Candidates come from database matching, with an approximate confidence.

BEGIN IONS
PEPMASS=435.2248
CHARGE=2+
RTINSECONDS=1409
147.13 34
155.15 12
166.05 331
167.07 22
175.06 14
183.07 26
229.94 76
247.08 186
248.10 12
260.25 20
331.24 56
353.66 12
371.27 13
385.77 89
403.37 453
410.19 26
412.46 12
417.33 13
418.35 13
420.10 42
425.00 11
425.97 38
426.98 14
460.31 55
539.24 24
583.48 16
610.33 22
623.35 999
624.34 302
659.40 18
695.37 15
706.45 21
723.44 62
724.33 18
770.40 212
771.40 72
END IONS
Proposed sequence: VM[Oxidation]YEALK (prob. 0.99)
Modified residues: oxidation on M2; Mass error: -1.6 ppm; Backbone bonds with an ion: 6 of 6; Source protein: Galactofuranosyltransferase GlfT2 (glfT2, O53585); Position in protein: 239-245; Protein's organism: Mycobacterium tuberculosis; Precursor neutral mass: 868.435 Da
Peak annotations:
| m/z | ion |
|---|---|
| 147.13 | y1+ |
| 247.08 | b2+ |
| 260.25 | y2+ |
| 331.24 | y3+ |
| 385.77 | y6++ |
| 410.19 | b3+ |
| 460.31 | y4+ |
| 539.24 | b4+ |
| 610.33 | b5+ |
| 623.35 | y5+ |
| 624.34 | y5+ M+1 |
| 723.44 | b6+ |
| 724.33 | b6+ M+1 |
| 770.40 | y6+ |
| 771.40 | y6+ M+1 |

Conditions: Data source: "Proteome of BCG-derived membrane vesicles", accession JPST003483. The sample analysed here came from Mycobacterium tuberculosis variant bovis BCG. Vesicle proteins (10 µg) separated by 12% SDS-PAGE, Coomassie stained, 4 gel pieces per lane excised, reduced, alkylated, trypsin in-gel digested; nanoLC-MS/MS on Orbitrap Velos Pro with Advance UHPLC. The proteins were cleaved with trypsin. Recorded on LTQ Orbitrap Velos Pro. Expect fragment mass errors of up to 0.5 m/z.